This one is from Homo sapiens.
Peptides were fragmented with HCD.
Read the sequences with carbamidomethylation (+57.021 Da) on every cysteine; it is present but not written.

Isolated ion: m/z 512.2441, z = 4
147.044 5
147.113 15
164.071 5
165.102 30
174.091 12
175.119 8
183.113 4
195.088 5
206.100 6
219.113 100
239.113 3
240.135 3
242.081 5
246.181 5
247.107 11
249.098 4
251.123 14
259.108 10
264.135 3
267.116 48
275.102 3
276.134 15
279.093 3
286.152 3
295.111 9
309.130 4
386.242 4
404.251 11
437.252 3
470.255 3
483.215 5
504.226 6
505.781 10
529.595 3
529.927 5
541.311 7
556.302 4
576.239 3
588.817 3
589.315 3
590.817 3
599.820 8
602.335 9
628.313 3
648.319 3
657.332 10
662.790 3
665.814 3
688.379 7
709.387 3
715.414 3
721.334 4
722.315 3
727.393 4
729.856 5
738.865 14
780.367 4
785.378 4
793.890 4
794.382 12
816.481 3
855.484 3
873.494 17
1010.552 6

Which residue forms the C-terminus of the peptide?
K = lysine.

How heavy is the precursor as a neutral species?
The value is 2044.947 Da, the product of (m/z − 1.00728) and 4.

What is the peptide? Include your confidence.
YMFQYDSTHGKFHGTVK 99%

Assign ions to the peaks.
a2 267.12
y8 873.49
y1 147.11
y13²⁺ 738.87
y14-NH3²⁺ 794.38
y4 404.25
y9²⁺ 505.78
y12²⁺ 657.33
b2 295.11
y11²⁺ 599.82
y6 688.38
y5 541.31
y9 1010.55
y2 246.18
y13-H2O²⁺ 729.86
y10²⁺ 556.30
y4-H2O 386.24
y14-H2O²⁺ 793.89
y8²⁺ 437.25
y11-H2O²⁺ 590.82
y8-H2O 855.48